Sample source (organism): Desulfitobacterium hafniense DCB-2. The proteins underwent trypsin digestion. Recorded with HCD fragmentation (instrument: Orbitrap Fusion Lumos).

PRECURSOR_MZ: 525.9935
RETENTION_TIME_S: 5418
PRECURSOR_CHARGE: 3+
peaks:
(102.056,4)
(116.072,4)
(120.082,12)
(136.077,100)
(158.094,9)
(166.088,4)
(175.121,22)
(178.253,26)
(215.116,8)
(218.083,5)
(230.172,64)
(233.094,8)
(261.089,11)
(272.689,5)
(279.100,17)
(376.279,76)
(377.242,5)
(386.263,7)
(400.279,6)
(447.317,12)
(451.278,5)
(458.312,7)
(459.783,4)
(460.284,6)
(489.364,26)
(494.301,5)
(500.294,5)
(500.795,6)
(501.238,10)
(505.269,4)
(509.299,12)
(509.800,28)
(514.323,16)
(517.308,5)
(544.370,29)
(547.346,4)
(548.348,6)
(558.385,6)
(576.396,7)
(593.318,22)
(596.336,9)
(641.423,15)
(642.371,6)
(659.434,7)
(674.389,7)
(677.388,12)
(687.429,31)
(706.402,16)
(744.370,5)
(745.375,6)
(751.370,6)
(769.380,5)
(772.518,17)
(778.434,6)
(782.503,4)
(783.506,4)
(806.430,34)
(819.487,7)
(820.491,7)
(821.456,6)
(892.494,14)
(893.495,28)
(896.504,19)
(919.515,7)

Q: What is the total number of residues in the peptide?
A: Number of residues: 10.

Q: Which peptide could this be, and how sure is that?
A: [TMT6plex]-AVNYEILPAK[TMT6plex], probability 0.99

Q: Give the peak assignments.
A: 376.279 [y1]; 447.317 [y2]; 544.370 [y3]; 272.689 [y3++]; 400.279 [b2]; 514.323 [b3]; 677.388 [b4]; 806.430 [b5]; 919.515 [b6]; 778.434 [a5]; 102.056 [Imm-E]; 136.077 [Imm-Y]; 230.172 [intact tag]
Looks chimeric with: [TMT6plex]-FSELLGR [z=2] - 175.121 [y1]; 458.312 [y4]; 593.318 [b3]; 674.389 [y6]; 706.402 [b4]; 819.487 [b5]